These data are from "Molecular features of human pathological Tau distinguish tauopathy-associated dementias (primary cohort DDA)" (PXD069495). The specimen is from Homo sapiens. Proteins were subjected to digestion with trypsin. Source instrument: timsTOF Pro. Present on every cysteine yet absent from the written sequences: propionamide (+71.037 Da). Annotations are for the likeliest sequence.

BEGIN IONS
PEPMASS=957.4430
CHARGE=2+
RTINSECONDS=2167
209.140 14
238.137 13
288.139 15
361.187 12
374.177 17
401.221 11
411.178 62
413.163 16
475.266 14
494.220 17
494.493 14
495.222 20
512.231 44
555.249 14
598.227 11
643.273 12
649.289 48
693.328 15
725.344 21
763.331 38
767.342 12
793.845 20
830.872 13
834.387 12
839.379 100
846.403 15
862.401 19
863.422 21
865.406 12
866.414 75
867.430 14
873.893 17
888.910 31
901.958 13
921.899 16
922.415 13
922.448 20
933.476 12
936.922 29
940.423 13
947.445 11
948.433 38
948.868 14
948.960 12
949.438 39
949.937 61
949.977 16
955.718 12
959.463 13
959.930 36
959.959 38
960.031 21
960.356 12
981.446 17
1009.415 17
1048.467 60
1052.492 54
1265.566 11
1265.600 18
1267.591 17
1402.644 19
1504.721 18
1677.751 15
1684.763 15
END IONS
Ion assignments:
ion	m/z
y3	361.187
y7	866.414
y8	981.446
y9	1052.492
y11	1265.600
y12	1402.644
y14	1677.751
y14++	839.379
y15++	888.910
b3	411.178
b4	512.231
b5	649.289
b6	763.331
b7	862.401
b9	1048.467
y12-NH3++	693.328
y14-NH3++	830.872
b4-H2O	494.220
a2	209.140
parent-H2O++	948.433
int(CTH)	413.163
Match: HVCTHNVADCAFLEGR [99%]
Explained intensity: 49% | From protein: Plexin-A1 (PLXNA1, Q9UIW2) | Location: 684-699 | Residues the ladder does not order: C10-L13, E14-R16